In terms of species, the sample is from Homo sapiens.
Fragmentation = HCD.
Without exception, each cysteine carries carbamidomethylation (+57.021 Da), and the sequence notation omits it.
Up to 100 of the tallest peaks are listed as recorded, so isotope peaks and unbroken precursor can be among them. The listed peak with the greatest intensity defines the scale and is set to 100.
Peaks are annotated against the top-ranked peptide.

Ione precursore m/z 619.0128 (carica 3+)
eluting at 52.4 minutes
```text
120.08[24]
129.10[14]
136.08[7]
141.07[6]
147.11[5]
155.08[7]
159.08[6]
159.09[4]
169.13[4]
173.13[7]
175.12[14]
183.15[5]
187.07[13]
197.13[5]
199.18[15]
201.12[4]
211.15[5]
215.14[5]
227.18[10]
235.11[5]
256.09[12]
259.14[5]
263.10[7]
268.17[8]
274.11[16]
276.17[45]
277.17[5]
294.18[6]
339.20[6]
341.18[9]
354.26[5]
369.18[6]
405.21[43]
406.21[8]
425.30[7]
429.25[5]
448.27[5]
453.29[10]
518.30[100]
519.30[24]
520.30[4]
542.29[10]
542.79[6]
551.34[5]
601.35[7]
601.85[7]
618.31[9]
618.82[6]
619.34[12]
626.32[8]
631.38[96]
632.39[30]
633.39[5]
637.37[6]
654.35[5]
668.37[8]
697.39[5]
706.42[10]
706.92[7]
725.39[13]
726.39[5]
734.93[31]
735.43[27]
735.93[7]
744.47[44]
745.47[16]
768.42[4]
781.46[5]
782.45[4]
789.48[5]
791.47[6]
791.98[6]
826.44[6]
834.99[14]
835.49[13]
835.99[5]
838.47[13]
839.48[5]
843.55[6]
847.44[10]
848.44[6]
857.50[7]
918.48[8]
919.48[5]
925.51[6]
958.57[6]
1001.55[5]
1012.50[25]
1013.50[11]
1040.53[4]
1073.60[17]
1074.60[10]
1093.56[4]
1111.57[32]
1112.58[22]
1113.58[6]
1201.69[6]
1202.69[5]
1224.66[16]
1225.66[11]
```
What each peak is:
175.12 → y1 +R
276.17 → y2 +T
405.21 → y3 +E
518.30 → y4 +L
631.38 → y5 +L
744.47 → y6 +L
958.57 → y8 +DV
1073.60 → y9 +D
1201.69 → y10 +K
601.35 → y10^2
706.42 → y12^2 +PL
734.93 → y13^2 +G
791.47 → y14^2 +L
834.99 → y15^2 +S
187.07 → b2 +AD
274.11 → b3 +S
654.35 → b7
1012.50 → b10 +KDD
1111.57 → b11 +V
1224.66 → b12 +L
259.14 → y2-NH3
256.09 → b3-H2O
369.18 → b4-H2O
1093.56 → b11-H2O
159.08 → a2
155.08 → int GP
173.13 → int SL-CO
183.15 → int PL-CO
199.18 → int LL-CO
201.12 → int SL
211.15 → int PL
227.18 → int LL
268.17 → int LGP
668.37 → int PLKDDV
277.17 → y2 M+1
406.21 → y3 M+1
519.30 → y4 M+1
520.30 → y4 M+2
601.85 → y10^2 M+1
632.39 → y5 M+1
633.39 → y5 M+2
706.92 → y12^2 M+1
735.43 → y13^2 M+1
735.93 → y13^2 M+2
745.47 → y6 M+1
791.98 → y14^2 M+1
835.49 → y15^2 M+1
835.99 → y15^2 M+2
1013.50 → b10 M+1
1074.60 → y9 M+1
1112.58 → b11 M+1
1113.58 → b11 M+2
1202.69 → y10 M+1
1225.66 → b12 M+1
Match: ADSLGPLKDDVLLLETR [high, 99%]
Elemental formula: C81H139N21O28 | Error: +3.6 ppm | Bond coverage: 14 of 16 | Protein: Interleukin-17 receptor C (IL17RC, Q8NAC3) | Neutral mass: 1854.017 Da